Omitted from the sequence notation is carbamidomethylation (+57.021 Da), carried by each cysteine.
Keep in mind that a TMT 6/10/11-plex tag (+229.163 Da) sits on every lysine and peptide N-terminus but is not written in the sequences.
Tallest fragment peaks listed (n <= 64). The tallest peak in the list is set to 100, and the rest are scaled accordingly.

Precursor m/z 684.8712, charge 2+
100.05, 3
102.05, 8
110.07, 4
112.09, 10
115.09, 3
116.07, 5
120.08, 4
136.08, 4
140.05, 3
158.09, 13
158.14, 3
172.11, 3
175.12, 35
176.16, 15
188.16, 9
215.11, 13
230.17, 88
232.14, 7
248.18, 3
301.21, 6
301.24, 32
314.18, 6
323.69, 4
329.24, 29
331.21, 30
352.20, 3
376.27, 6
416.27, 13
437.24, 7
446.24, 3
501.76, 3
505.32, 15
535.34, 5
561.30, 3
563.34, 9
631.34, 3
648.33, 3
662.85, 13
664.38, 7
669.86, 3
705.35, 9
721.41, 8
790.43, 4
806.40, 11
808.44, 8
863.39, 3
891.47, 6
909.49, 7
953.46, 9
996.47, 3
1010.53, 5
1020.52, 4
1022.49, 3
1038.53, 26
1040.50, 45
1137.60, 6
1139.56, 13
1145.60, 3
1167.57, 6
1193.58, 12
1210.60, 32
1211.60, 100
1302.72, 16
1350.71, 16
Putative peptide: VSFTGSTEVGR - 0.99
Modifications: only the fixed ones | Molecular formula: C56[13C]4H98N15[15N]O20 | Calculated monoisotopic mass: 1367.7248 Da | Error: +2.2 ppm | Intensity explained: 59% | Bond coverage: 10 of 10 | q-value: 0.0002 | Organism: Nematostella vectensis
Peak assignments: 102.05 -> E immonium | 112.09 -> R-NH3 immonium | 120.08 -> F immonium | 158.09 -> y1-NH3 | 175.12 -> y1 | 215.11 -> y2-NH3 | 230.17 -> intact tag | 232.14 -> y2 | 301.24 -> a1 | 314.18 -> y3-NH3 | 329.24 -> b1 | 331.21 -> y3 | 416.27 -> b2 | 535.34 -> a3 | 561.30 -> y5 | 563.34 -> b3 | 648.33 -> y6 | 664.38 -> b4 | 705.35 -> y7 | 721.41 -> b5 | 790.43 -> b6-H2O | 806.40 -> y8 | 808.44 -> b6 | 891.47 -> b7-H2O | 909.49 -> b7 | 953.46 -> y9 | 1010.53 -> a8 | 1020.52 -> b8-H2O | 1022.49 -> y10-H2O | 1038.53 -> b8 | 1040.50 -> y10 | 1137.60 -> b9

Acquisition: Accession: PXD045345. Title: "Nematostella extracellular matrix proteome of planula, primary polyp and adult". Species sampled: Nematostella vectensis. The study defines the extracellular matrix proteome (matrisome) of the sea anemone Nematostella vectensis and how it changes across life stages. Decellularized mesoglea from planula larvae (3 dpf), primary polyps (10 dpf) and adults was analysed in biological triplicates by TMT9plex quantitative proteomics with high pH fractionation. Proteins were proteolysed with trypsin. Tandem mass spectra were obtained on Q Exactive.